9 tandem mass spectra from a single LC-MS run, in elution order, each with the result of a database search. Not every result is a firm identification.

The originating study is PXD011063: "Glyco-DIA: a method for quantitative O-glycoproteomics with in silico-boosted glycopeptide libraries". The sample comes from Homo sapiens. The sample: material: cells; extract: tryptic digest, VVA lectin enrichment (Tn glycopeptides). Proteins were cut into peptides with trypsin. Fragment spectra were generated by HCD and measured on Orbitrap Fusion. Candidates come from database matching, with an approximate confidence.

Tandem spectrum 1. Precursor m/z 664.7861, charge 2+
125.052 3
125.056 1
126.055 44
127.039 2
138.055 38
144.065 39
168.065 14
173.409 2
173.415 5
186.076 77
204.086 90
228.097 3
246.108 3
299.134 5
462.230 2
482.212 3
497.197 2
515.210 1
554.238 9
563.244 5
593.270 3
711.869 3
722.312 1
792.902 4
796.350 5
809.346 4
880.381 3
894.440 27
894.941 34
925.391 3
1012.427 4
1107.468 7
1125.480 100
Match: SGTASEMGTER and O-linked sugar of composition HexNAc1 (+203.079 Da), position not fixed by the fragments
P(correct): 0.90
Interpreted peaks:
  1125.480 Y0
  204.086 ox HexNAc
  186.076 ox HexNAc-H2O
  144.065 ox HexNAc fragment
  138.055 ox HexNAc fragment
  168.065 ox HexNAc-2H2O
  299.134 b4-18
  563.244 Y0(2+)
  809.346 y7
  593.270 y5
  246.108 b3
  482.212 y9-18(2+)
  228.097 b3-18
  880.381 y8
  462.230 y4
  515.210 b6-18
  722.312 y6

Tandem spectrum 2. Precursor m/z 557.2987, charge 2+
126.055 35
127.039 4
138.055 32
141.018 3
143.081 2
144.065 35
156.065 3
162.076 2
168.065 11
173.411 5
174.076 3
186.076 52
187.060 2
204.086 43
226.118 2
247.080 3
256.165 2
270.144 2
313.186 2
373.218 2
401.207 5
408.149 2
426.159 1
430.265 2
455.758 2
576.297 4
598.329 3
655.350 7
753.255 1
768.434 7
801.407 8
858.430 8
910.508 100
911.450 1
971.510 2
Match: AALGPQPT(+203.08)R
P(correct): 0.90
Bond coverage: 4 of 8
Organism: Homo sapiens
Interpreted peaks:
  910.508 Y0
  186.076 ox HexNAc-H2O
  204.086 ox HexNAc
  144.065 ox HexNAc fragment
  138.055 ox HexNAc fragment
  168.065 ox HexNAc-2H2O
  768.434 y7
  655.350 y6
  598.329 y5
  143.081 b2
  313.186 b4
  256.165 b3
  373.218 y3
  226.118 int(PQ)
  455.758 Y0(2+)

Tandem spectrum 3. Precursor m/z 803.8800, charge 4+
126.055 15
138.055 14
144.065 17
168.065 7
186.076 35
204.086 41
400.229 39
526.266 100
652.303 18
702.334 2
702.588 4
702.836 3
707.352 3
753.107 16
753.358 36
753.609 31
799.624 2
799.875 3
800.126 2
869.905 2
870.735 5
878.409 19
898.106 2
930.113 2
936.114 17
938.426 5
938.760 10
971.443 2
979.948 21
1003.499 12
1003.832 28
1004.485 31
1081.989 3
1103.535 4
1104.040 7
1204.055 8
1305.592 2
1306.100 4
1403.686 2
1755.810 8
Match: no confident match

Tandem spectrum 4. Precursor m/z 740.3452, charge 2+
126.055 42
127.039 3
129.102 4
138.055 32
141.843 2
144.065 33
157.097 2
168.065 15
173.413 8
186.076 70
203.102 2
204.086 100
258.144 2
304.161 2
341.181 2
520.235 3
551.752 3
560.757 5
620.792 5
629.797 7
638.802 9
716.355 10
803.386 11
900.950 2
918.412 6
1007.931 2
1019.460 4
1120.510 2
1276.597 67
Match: GVTTDSPVSEER + O-linked sugar of composition HexNAc1 (+203.079 Da) (site open)
P(correct): 0.90
Interpreted peaks:
  204.086 ox HexNAc
  186.076 ox HexNAc-H2O
  1276.597 Y0
  144.065 ox HexNAc fragment
  138.055 ox HexNAc fragment
  168.065 ox HexNAc-2H2O
  803.386 y7
  716.355 y6
  638.802 Y0(2+)
  918.412 y8
  560.757 y10(2+)
  1019.460 y9
  129.102 a2
  520.235 y4
  551.752 y10-18(2+)
  341.181 b4-18
  157.097 b2
  258.144 b3
  1120.510 y10
  304.161 y2
  203.102 int(TT)

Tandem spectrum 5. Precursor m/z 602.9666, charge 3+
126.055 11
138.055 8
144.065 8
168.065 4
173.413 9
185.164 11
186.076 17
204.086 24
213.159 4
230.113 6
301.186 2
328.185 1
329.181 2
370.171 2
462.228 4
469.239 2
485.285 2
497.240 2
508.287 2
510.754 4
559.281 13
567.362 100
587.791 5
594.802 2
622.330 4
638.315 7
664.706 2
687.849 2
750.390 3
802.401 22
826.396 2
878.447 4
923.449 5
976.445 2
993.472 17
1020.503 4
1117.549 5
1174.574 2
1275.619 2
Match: SAAVTGPPPPLSHC(+57.02)GR with O-linked sugar of composition HexNAc1 (+203.079 Da); the site is not settled
P(correct): 0.90
Interpreted peaks:
  204.086 ox HexNAc
  802.401 Y0(2+)
  186.076 ox HexNAc-H2O
  559.281 y10(2+)
  144.065 ox HexNAc fragment
  138.055 ox HexNAc fragment
  638.315 y12(2+)
  230.113 b3
  587.791 y11(2+)
  1117.549 y10
  923.449 y8
  510.754 y9(2+)
  1020.503 y9
  462.228 y8(2+)
  168.065 ox HexNAc-2H2O
  1275.619 y12
  301.186 a4
  1174.574 y11
  826.396 y7
  329.181 b4
  469.239 b6-18
  687.849 y13(2+)

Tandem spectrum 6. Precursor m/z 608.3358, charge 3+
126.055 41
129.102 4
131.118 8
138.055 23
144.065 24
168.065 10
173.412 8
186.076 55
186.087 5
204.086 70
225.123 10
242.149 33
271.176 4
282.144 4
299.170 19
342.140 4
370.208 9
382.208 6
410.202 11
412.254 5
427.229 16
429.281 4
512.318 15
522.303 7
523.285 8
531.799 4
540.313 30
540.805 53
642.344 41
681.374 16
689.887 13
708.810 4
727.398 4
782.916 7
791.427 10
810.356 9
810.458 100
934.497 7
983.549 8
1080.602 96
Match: unassigned

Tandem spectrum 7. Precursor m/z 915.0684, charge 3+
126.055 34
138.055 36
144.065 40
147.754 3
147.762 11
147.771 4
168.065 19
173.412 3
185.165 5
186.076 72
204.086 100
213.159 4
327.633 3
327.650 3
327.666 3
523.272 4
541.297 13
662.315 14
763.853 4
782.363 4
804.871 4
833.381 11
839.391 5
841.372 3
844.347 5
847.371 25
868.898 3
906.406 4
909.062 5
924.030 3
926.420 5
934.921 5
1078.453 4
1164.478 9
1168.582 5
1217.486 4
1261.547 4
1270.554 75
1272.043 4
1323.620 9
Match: not identified

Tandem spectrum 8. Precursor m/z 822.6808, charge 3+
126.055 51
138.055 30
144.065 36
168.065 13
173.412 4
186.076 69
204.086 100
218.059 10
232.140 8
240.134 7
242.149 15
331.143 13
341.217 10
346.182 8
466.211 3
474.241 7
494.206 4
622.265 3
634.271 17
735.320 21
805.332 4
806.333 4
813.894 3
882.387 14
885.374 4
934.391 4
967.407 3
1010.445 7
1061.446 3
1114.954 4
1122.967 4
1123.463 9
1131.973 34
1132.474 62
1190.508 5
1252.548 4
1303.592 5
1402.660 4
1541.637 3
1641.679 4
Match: GC(+57.02)LYQTC(+57.02)QQNQFTC(+57.02)QNGR plus O-linked sugar of composition HexNAc1 (+203.079 Da), site not determined
P(correct): 0.90
Interpreted peaks:
  204.086 ox HexNAc
  186.076 ox HexNAc-H2O
  1132.474 Y0(2+) isotope
  144.065 ox HexNAc fragment
  1131.973 Y0(2+)
  138.055 ox HexNAc fragment
  735.320 y6
  634.271 y5
  882.387 y7
  168.065 ox HexNAc-2H2O
  331.143 b3
  218.059 b2
  346.182 y3
  232.140 y2
  1010.445 y8
  474.241 y4
  1641.679 y13
  494.206 b4
  885.374 y14(2+)
  1252.548 y10
  622.265 b5
  466.211 a4

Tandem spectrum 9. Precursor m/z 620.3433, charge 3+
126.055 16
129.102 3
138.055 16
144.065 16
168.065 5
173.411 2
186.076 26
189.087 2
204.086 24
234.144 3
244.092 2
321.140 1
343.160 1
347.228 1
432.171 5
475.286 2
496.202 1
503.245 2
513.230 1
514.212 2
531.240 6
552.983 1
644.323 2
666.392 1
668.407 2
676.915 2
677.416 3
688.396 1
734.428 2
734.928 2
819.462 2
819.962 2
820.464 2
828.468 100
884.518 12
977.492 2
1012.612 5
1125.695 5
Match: STDQVIKPVNVGALSK + O-linked sugar of composition HexNAc1 (+203.079 Da) (site open)
P(correct): 0.90
Interpreted peaks:
  828.468 Y0(2+)
  186.076 ox HexNAc-H2O
  204.086 ox HexNAc
  144.065 ox HexNAc fragment
  138.055 ox HexNAc fragment
  884.518 y9
  531.240 b5
  1125.695 y11
  168.065 ox HexNAc-2H2O
  1012.612 y10
  432.171 b4
  234.144 y2
  129.102 y1-18
  677.416 y13(2+) isotope
  644.323 b6
  676.915 y13(2+)
  734.928 y14(2+) isotope
  244.092 int(DQ)
  475.286 y5
  734.428 y14(2+)
  503.245 a5
  514.212 b5-17
  189.087 b2
  668.407 y13-17(2+)
  688.396 y7
  347.228 y3
  513.230 b5-18
  343.160 int(DQV)